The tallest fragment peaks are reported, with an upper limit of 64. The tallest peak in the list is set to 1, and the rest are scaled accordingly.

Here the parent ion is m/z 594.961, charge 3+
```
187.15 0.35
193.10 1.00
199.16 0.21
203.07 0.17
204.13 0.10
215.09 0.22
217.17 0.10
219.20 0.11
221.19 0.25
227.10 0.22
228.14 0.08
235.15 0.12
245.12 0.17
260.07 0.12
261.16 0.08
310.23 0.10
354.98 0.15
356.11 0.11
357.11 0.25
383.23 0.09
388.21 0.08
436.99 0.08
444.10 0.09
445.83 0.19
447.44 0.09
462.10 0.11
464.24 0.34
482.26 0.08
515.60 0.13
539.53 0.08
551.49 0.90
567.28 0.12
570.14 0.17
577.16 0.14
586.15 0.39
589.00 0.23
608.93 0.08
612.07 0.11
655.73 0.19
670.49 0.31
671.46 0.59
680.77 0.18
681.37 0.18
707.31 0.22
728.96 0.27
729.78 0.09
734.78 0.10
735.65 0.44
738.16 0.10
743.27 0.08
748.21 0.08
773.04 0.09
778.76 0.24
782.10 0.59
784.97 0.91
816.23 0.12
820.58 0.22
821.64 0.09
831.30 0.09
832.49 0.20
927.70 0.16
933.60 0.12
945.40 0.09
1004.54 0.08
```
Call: GYSDSGDPALLHLFYK, 0.99
Modified residues: none
Formula: C83H119N19O25
Calculated mass: 1781.8625 Da
Share of listed intensity explained: 29%
Cleavages seen: 8 of 15
From protein: N-acylglucosamine 2-epimerase (Renbp, P82343)
Protein positions: 326-341
Taxon: Mus musculus
Observed mass: 1781.861 Da
Specificity: one end was not made by the enzyme
Ions assigned: 193.10 (a2), 221.19 (b2), 310.23 (y2), 482.26 (b10 2+ or a5), 551.49 (y9 2+), 567.28 (b6), 608.93 (y10 2+), 707.31 (y5), 782.10 (y14 2+), 820.58 (y6), 821.64 (y6 13C), 933.60 (y7), 1004.54 (y8)

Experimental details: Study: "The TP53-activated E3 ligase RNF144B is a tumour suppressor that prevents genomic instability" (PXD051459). The sample was sourced from Mus musculus. Sample conditions: material: oncogene-expressing (E1A, HRas G12V) mouse embryonic fibroblasts; genotype: Rnf144b knockdown (shRNA); medium: DMEM with 10% FBS. Peptides were produced with trypsin as the protease. Instrument: Orbitrap Eclipse; fragmentation: HCD. Expect fragment mass errors of up to 0.5 m/z.